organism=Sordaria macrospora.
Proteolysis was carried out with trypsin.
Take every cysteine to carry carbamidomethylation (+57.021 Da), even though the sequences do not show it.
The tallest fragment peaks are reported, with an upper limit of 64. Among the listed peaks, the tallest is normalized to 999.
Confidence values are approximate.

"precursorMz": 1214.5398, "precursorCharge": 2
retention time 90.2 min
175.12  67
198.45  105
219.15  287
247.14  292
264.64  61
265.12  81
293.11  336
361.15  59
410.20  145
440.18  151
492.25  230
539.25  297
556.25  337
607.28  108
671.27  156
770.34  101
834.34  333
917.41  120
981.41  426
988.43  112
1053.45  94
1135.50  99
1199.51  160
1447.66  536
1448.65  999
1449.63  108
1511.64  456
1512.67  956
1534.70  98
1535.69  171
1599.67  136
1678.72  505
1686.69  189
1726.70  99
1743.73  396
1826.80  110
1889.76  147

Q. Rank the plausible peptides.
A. FVYEFGSSPSQFAFYDFM(+15.99)SR
Chance of being right: 0.99

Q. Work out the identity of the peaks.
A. 175.12 y1, 219.15 a2, 247.14 b2, 410.20 b3, 440.18 internal YEF, 539.25 b4, 556.25 y4, 607.28 y5-CH4SO, 671.27 y5, 770.34 y6-CH4SO, 834.34 y6, 917.41 b8, 981.41 y7, 1199.51 y9, 1447.66 b13, 1511.64 y12, 1534.70 y13-CH4SO, 1535.69 y13-CH4SO isotope